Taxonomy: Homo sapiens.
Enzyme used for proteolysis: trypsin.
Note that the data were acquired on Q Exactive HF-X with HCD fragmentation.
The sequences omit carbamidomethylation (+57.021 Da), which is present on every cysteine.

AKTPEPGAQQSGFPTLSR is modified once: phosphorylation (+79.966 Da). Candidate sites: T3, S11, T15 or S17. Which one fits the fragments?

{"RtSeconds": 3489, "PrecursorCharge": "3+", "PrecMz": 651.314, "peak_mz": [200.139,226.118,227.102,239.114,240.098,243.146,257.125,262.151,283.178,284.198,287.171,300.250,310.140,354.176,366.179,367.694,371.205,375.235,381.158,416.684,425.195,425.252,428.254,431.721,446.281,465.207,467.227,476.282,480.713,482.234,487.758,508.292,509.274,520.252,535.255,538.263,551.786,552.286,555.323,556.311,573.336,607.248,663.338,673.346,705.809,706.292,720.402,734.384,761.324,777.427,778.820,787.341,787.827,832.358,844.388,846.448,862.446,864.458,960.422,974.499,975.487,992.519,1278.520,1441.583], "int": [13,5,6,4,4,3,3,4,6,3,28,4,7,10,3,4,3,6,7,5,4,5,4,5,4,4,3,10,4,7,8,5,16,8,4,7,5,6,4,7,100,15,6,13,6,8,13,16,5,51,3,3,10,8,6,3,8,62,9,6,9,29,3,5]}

Modification site T3, peptide AKT(+79.97)PEPGAQQSGFPTLSR. Ion(s) b5 at 607.248, y8 at 864.458 and y9 at 992.519: match for T3, no match for S11. The ions y5 at 573.336, y7 at 777.427 and y8 at 864.458 fit T3 and not T15. T3 fits y5 at 573.336, y7 at 777.427 and y8 at 864.458; the alternative, S17, fails to.

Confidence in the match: confident
Peak assignments:
262.151  y2
375.235  y3
476.282  y4
573.336  y5
287.171  y5++
720.402  y6
777.427  y7
864.458  y8
992.519  y9
673.346  y13++
200.139  b2
607.248  b5
761.324  b7
832.358  b8
416.684  b8++
960.422  b9
480.713  b9++
555.323  y5-H2O
556.311  y5-NH3
846.448  y8-H2O
974.499  y9-H2O
975.487  y9-NH3
487.758  y9-H2O++
551.786  y10-H2O++
283.178  b3-H3PO4
509.274  b5-H3PO4
734.384  b8-H3PO4
367.694  b8-H3PO4++
862.446  b9-H3PO4
431.721  b9-H3PO4++
226.118  int. PGA
227.102  int. PE
257.125  int. QQ
354.176  int. PGAQ
482.234  int. PGAQQ
552.286  y10-H2O++ iso1